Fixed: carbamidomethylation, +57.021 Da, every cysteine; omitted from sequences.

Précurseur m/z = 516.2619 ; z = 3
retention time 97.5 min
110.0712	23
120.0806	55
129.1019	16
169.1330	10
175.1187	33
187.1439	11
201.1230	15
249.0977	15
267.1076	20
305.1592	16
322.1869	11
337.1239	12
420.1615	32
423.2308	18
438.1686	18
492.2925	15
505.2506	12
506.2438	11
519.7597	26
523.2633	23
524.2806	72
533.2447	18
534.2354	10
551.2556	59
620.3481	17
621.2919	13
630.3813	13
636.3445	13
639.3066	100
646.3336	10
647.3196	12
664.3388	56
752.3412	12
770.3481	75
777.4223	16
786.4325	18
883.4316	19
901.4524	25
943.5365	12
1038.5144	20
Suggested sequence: EHNGLLLMDTTFR (99%)
Chemical formula: C67H107N19O21S
Calculated monoisotopic mass: 1545.7610 Da
Mass error: +1.9 ppm
Matched intensity: 74%
Bond coverage: 10 of 12
Taxon: Mytilus edulis
Observed mass: 1545.764 Da
Residues whose order the peaks leave open: E1-H2, N3-G4
Annotated peaks: 110.0712 imm. H, 120.0806 imm. F, 175.1187 y1, 249.0977 b2-H2O, 267.1076 b2, 305.1592 y2-NH3, 322.1869 y2, 420.1615 b4-H2O, 423.2308 y3, 438.1686 b4, 523.2633 a5, 524.2806 y4, 533.2447 b5-H2O, 551.2556 b5, 621.2919 y5-H2O, 636.3445 a6, 639.3066 y5, 646.3336 b6-H2O, 664.3388 b6, 752.3412 y6-H2O, 770.3481 y6, 777.4223 b7, 883.4316 y7

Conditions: The sample analysed here came from Mytilus edulis. Experimental condition: material: digestive gland mitochondria; extract: phosphoprotein enrichment; treatment: hypoxia-reoxygenation (10 min anoxia, 15 min reoxygenation). Protease for the digest: trypsin. Which instrument? Q Exactive.